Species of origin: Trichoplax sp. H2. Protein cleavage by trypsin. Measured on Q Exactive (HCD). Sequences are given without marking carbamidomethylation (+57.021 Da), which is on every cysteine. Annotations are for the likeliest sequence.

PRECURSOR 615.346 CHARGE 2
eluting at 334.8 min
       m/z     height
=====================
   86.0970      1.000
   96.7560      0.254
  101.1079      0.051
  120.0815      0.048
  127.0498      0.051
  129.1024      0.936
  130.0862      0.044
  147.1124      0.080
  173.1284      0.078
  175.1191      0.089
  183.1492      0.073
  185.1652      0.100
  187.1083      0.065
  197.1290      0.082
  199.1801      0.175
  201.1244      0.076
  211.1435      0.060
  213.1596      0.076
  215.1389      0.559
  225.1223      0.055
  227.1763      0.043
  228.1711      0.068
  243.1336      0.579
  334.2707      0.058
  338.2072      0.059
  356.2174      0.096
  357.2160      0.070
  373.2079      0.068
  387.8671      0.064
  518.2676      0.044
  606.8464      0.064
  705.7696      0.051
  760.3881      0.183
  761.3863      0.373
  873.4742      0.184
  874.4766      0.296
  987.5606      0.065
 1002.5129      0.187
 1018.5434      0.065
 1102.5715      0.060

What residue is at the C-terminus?
It is arginine (R).

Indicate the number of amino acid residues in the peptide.
Length: 10 residues.

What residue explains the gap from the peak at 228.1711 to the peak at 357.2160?
Gap 129.0449: glutamate (E), residue mass 129.0426.

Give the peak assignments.
86.0970 immonium L/I; 101.1079 a1+; 175.1191 y1+; 211.1435 b2-NH3+; 228.1711 b2+; 338.2072 EIL-H2O internal; 356.2174 EIL internal; 357.2160 b3+; 518.2676 y4+; 760.3881 y6+; 873.4742 y7+; 1002.5129 y8+

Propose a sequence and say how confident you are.
- KVEILETNQR	strong, 95%

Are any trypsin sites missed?
Yes, 1; the enzyme did not cut after K1.

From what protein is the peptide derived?
Peptidyl-prolyl cis-trans isomerase (TRIADDRAFT_54469, B3RS45, Trichoplax adhaerens), residues 148 to 157.

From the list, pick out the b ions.
b2 and b3.